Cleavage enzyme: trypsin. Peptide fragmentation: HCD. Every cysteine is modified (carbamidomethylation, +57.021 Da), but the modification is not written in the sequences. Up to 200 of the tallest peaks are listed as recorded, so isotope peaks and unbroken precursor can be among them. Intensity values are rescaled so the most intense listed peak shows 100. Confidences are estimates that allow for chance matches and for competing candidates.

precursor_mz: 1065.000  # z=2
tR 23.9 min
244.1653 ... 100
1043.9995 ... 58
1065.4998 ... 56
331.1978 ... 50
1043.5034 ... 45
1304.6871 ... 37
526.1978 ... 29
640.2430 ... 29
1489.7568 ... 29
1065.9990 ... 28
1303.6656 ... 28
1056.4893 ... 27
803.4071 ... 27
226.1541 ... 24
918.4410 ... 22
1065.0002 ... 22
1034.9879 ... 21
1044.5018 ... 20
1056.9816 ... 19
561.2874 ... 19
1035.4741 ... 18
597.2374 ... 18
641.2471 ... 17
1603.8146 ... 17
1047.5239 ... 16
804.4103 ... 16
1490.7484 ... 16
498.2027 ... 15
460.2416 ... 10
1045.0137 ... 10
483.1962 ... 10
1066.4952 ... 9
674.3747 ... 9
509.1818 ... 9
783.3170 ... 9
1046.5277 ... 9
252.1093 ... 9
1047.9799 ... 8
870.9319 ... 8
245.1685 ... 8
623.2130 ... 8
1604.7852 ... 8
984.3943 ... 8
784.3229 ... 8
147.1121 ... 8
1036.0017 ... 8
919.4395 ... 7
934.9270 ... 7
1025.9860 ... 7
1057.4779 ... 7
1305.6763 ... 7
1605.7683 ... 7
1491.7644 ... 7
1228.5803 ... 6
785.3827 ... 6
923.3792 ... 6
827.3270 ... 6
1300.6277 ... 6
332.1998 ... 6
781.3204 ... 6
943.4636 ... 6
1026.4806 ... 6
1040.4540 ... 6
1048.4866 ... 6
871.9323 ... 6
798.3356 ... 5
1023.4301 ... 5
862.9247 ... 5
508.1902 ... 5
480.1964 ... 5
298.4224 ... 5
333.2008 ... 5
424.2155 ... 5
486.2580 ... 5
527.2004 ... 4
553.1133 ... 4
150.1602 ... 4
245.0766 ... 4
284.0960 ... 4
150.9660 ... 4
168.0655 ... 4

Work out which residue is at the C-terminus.
Lysine (K).

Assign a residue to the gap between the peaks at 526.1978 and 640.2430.
Here the gap is 114.0452, a match for asparagine (N) with its residue mass of 114.0429.

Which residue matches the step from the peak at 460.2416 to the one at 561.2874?
The residue matching the gap of 101.0458 is threonine (T), residue mass 101.0477.

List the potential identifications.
{"(carb)-GGSGSHNWGTVKDELTESPK": "99%"}

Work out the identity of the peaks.
244.1653 y2, 331.1978 y3, 526.1978 b6, 640.2430 b7, 1489.7568 y13, 1303.6656 y12, 1056.4893 precursor-NH3 2+, 803.4071 y7, 226.1541 y2-H2O, 918.4410 y8, 1065.0002 precursor 2+, 1056.9816 precursor-NH3 2+ 13C, 561.2874 y5, 641.2471 b7 13C, 1603.8146 y14, 804.4103 y7 13C, 1490.7484 y13 13C, 498.2027 a6, 460.2416 y4, 674.3747 y6, 1046.5277 y9, 252.1093 HN internal, 870.9319 y15 2+, 245.1685 y2 13C, 623.2130 b7-NH3, 984.3943 b10, 147.1121 y1, 919.4395 y8 13C, 1057.4779 precursor-NH3 2+ 13C2, 1491.7644 y13 13C2, 332.1998 y3 13C, 508.1902 b6-H2O, 486.2580 KDEL internal, 527.2004 b6 13C, 245.0766 DE internal, 284.0960 b4-H2O